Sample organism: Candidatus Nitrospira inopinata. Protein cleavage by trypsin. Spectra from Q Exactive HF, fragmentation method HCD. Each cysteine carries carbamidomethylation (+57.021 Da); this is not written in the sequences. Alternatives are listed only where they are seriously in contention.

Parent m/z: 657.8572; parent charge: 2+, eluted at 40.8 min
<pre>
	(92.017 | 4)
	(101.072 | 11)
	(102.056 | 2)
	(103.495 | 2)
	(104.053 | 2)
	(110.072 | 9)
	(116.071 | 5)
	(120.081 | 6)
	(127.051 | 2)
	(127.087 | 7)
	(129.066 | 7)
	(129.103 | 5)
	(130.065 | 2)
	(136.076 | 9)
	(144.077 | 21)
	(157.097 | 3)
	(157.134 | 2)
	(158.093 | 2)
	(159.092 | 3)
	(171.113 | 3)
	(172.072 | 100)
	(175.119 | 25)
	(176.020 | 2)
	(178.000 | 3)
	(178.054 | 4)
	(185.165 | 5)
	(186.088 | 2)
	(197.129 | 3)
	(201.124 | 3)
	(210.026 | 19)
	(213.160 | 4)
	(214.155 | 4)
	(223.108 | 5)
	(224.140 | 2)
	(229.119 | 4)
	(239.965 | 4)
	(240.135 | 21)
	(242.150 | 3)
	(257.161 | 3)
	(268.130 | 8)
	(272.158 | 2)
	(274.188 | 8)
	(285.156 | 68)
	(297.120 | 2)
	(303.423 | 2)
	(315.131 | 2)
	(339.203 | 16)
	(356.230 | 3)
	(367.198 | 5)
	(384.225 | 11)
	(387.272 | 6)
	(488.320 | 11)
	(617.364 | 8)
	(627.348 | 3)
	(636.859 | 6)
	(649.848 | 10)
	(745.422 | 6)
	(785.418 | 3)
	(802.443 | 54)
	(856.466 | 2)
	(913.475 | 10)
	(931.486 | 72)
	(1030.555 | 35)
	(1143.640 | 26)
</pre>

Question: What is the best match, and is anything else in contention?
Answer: [Carbamyl]-QLVEGQETLVR
P(correct): 0.90
Runners-up: none found

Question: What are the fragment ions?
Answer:
| m/z | ion |
|---|---|
| 101.072 | immonium Q |
| 102.056 | immonium E |
| 144.077 | a1 |
| 158.093 | y1-NH3 |
| 172.072 | b1 |
| 175.119 | y1 |
| 185.165 | internal-LV-CO |
| 186.088 | internal-GQ |
| 201.124 | internal-VE-CO |
| 213.160 | internal-LV |
| 229.119 | internal-VE |
| 257.161 | a2 |
| 268.130 | b2-NH3 |
| 274.188 | y2 |
| 285.156 | b2 |
| 297.120 | internal-EGQ-H2O |
| 315.131 | internal-EGQ |
| 356.230 | a3 |
| 367.198 | b3-NH3 |
| 384.225 | b3 |
| 387.272 | y3 |
| 488.320 | y4 |
| 617.364 | y5 |
| 745.422 | y6 |
| 785.418 | y7-NH3 |
| 802.443 | y7 |
| 913.475 | y8-H2O |
| 931.486 | y8 |
| 1030.555 | y9 |
| 1143.640 | y10 |